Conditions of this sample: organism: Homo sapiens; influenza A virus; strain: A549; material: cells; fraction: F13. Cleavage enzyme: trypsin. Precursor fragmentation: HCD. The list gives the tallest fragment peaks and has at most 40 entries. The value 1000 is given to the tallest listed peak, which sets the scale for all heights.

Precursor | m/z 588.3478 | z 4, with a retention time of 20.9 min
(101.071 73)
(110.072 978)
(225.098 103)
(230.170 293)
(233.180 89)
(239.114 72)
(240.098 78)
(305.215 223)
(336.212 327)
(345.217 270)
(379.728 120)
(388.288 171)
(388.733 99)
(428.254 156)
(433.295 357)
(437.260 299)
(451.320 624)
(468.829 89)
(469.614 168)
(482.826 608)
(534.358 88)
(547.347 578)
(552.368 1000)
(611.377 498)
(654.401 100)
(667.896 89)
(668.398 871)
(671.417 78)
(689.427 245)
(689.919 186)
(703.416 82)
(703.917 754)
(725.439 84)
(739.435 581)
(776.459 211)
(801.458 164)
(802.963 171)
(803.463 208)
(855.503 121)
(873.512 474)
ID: (+304.21)-QK(+304.21)VEQNAAPSHTK(+304.21) (prob. 99%)
Modifications: a TMTpro tag on the N-terminus, a TMTpro tag on K2 and a TMTpro tag on K13 | Molecular formula: C84[13C]21H175N23[15N]6O30 | Calculated monoisotopic mass: 2349.3586 Da | Intensity explained: 83% | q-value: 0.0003 | Source protein: Small ribosomal subunit protein uS11m (MRPS11, P82912) | Observed mass: 2349.362 Da | Stretches of unproven order: Q1-K2
Fragment ions: 101.071 -> imm Q, 110.072 -> imm H, 225.098 -> int. SH, 239.114 -> int. HT, 305.215 -> tag ion, 336.212 -> y3-18^2, 345.217 -> y3^2, 379.728 -> y4-18^2, 388.733 -> y4^2, 428.254 -> y5-18^2, 433.295 -> b2^2, 437.260 -> y5^2, 451.320 -> y1, 482.826 -> b3^2, 534.358 -> y2-18, 547.347 -> b4^2, 552.368 -> y2, 611.377 -> b5^2, 668.398 -> b6^2, 671.417 -> y3-18, 689.427 -> y3, 703.917 -> b7^2, 739.435 -> b8^2, 776.459 -> y4, 855.503 -> y5-18, 873.512 -> y5